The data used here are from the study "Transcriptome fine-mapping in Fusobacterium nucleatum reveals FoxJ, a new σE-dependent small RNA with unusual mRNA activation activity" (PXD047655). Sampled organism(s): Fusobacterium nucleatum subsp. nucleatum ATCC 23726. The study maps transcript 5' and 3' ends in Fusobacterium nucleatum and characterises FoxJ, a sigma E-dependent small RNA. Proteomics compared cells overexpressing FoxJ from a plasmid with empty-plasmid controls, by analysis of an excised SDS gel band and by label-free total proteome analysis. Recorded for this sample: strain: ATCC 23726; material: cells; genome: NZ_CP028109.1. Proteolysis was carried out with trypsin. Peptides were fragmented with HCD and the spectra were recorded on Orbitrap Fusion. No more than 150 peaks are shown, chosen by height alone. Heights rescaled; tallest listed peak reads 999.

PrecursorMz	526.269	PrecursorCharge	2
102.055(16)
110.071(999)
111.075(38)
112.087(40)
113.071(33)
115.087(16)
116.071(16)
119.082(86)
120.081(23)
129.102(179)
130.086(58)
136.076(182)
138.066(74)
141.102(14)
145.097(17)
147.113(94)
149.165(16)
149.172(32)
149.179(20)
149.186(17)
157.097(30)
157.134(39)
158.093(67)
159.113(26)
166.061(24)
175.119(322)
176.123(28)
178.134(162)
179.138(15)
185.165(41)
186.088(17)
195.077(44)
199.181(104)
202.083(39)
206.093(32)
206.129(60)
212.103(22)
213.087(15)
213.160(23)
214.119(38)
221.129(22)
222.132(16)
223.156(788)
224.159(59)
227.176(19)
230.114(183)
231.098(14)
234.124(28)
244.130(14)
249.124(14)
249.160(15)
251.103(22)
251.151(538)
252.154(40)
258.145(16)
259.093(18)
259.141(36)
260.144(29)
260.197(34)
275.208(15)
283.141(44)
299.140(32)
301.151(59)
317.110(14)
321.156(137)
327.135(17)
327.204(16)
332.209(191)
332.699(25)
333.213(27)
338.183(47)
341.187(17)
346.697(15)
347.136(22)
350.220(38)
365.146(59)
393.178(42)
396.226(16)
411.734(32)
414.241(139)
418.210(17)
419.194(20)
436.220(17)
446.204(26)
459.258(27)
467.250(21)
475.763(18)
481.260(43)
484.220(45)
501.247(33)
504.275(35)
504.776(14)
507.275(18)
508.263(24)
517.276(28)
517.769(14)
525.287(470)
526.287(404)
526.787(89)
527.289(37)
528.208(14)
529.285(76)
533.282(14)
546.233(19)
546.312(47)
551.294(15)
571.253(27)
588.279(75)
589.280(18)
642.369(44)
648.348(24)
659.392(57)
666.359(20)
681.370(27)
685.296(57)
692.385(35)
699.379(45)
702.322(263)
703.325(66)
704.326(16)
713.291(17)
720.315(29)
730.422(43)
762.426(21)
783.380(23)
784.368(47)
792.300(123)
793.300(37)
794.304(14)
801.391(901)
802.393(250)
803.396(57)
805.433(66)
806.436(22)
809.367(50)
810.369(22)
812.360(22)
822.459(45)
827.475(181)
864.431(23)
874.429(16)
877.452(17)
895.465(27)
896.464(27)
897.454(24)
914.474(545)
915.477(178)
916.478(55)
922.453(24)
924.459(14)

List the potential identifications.
HLVNSYYR, almost certain

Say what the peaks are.
110.071 (Imm-H), 801.391 (y6), 223.156 (a2), 914.474 (y7), 251.151 (b2), 175.119 (y1), 702.322 (y5), 802.393 (y6 isotope), 332.209 (b3-H2O), 136.076 (Imm-Y), 915.477 (y7 isotope), 321.156 (y2-NH3), 588.279 (y4), 158.093 (y1-NH3), 703.325 (y5 isotope), 224.159 (a2 isotope), 301.151 (internal VNS), 365.146 (internal NSY), 685.296 (y5-NH3), 803.396 (y6 2nd isotope), 916.478 (y7 2nd isotope), 784.368 (y6-NH3), 338.183 (y2), 484.220 (y3-NH3), 283.141 (internal VNS-H2O), 185.165 (internal LV-CO), 252.154 (b2 isotope), 112.087 (Imm-R-NH3), 202.083 (internal NS), 214.119 (internal VN), 111.075 (Imm-H isotope), 350.220 (b3), 501.247 (y3), 299.140 (internal YY-CO), 176.123 (y1 isotope), 896.464 (y7-H2O), 333.213 (b3-H2O isotope), 571.253 (y4-NH3), 897.454 (y7-NH3), 213.160 (internal LV), 783.380 (y6-H2O), 251.103 (internal SY), 347.136 (internal NSY-H2O), 589.280 (y4 isotope), 327.135 (internal YY), 327.204 (internal LVN), 704.326 (y5 2nd isotope), 551.294 (b5), 533.282 (b5-H2O), 528.208 (internal NSYY)

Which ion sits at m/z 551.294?
mz=551.294; ion=b5; description=the first 5 residues (HLVNS), charge 1+

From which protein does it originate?
FCD domain protein (HMPREF0397_1554, D5REB9), residues 212 to 219.